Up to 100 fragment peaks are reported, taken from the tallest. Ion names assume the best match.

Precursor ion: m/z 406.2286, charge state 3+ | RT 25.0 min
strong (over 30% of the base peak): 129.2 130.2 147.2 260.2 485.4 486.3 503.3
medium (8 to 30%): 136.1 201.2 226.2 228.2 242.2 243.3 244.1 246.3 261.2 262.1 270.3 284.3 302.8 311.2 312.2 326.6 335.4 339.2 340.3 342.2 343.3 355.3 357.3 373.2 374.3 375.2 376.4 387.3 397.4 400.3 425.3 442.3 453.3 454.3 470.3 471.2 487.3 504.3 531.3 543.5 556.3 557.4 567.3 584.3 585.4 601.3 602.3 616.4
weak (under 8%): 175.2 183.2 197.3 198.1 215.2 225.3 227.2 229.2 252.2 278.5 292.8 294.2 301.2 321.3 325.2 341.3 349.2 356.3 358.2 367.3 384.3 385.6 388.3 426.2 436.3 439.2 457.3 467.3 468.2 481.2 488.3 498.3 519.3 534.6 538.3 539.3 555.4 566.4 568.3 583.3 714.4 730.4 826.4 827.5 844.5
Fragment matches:
- y1 +K, 147.2
- y3 +DL, 375.2
- y4 +Q, 503.3
- y5 +L, 616.4
- y6 +N, 730.4
- y7 +N, 844.5
- y9++ +KI, 543.5
- b3 +MKI, 373.2
- b5 +NN, 601.3
- b5++, 301.2
- b6 +L, 714.4
- y1-H2O, 129.2
- y4-H2O, 485.4
- y4-NH3, 486.3
- b3-H2O, 355.3
- b5-H2O, 583.3
- y2-H2O or b2-H2O, 242.2
- y2 or b2, 260.2
- p-H2O+++, 400.3
- y3 isotope, 376.4
- y4 isotope, 504.3
Peptide: MKINNLQDLK - 99%
Explained intensity: 41%
Cleavages seen: 7 of 9
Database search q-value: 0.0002
Protein's organism: Ruminiclostridium cellulolyticum
Measured neutral mass: 1215.664 Da

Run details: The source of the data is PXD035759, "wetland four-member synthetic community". Experimental condition: organism: Ruminiclostridium cellulolyticum + Desulfovibrio vulgaris + Methanospirillum hungatei + Methanosaeta concilii; strain: H10 + Hildenborough + JF-1 + GP6; material: cells (quad-culture cell pellet); medium: modified VM medium with 10 g/L cellulose. Cleavage enzyme: trypsin. Fragmentation by HCD; spectra measured on LTQ Orbitrap Elite. Expect fragment mass errors of up to 0.5 m/z.